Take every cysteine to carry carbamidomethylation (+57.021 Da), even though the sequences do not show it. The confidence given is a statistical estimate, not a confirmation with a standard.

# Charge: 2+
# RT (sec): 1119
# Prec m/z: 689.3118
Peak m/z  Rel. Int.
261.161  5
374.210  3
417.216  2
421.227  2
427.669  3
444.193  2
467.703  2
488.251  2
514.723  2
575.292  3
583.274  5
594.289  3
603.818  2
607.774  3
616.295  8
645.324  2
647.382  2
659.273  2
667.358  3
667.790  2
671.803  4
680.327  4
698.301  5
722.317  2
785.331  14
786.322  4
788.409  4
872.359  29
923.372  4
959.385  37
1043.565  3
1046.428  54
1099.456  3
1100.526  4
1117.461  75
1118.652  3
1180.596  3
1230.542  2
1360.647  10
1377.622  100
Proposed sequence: FLASSSSDCTFR
Estimated confidence: very high, 99%
Modified residues: only the fixed ones
Elemental formula: C58H88N16O21S
Monoisotopic mass: 1376.6031 Da
Bonds covered: 8 of 11
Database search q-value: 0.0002
Measured neutral mass: 1376.609 Da
Order taken from the database: C9-R12
Interpreted peaks:
1377.622,precursor
1117.461,y10
1046.428,y9
959.385,y8
872.359,y7
785.331,y6
698.301,y5
583.274,y4
261.161,b2
680.327,b7
427.669,y7-H2O++
1099.456,y10-H2O
575.292,b6-H2O
488.251,b5-H2O
1230.542,y11

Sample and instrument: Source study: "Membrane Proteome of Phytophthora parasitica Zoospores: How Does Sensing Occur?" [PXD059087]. Biological source: Phytophthora nicotianae. Sample conditions: material: zoospore flagella membrane fraction; time: zoospore stage; medium: V8 liquid medium, then 2% water agar for 7 days, zoospores released in water; extract: membrane-enriched (Mem-PER), SDS-PAGE gel band in-gel tryptic digest. Protease used: trypsin. Recorded on timsTOF Pro.